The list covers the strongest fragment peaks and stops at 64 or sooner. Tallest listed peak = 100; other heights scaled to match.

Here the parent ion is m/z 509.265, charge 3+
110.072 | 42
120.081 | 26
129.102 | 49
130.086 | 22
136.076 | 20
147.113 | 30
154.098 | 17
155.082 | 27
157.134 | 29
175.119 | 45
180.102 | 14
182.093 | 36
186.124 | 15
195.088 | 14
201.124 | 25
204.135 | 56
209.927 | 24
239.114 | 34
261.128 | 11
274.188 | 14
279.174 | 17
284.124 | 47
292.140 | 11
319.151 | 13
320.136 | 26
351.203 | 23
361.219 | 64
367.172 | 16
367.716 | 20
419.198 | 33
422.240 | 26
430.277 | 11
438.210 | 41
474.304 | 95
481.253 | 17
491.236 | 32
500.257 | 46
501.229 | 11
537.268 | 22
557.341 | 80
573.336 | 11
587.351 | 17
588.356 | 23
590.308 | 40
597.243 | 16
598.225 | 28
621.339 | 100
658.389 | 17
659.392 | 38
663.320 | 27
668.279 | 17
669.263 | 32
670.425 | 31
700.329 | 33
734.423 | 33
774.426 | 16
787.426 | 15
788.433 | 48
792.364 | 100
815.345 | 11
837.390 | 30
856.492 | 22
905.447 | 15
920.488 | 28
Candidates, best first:
1) THGAAAPGEIM[+15.9949]LSVR, probability 0.99
Modified residues: oxidation on M11
Molecular formula: C64H108N20O21S
Calculated mass: 1524.7719 Da
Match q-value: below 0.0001
Measured neutral mass: 1524.773 Da
Matched peaks: 110.072 is imm H | 175.119 is y1 | 239.114 is b2 | 274.188 is y2 | 284.124 is int PGE | 361.219 is y3 | 367.172 is b4 | 367.716 is y6++ | 438.210 is b5 | 474.304 is y4 | 491.236 is b6-H2O | 557.341 is y5-CH4SO | 621.339 is y5 | 663.320 is b8 | 670.425 is y6-CH4SO | 734.423 is y6 | 792.364 is b9 | 856.492 is y8-CH4SO | 905.447 is b10 | 920.488 is y8

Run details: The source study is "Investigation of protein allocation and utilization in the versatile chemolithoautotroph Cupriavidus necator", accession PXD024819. The sample under study is from Cupriavidus necator H16. Conditions of this sample: strain: H16 (DSM 428); genome: GCA_000009285.2; material: whole cells; setting: chemostat steady state; medium: minimal medium, ammonium limitation (fructose carbon source); dilution rate: 0.25 per hour. Enzyme: trypsin. Data were collected with HCD fragmentation on Q Exactive HF.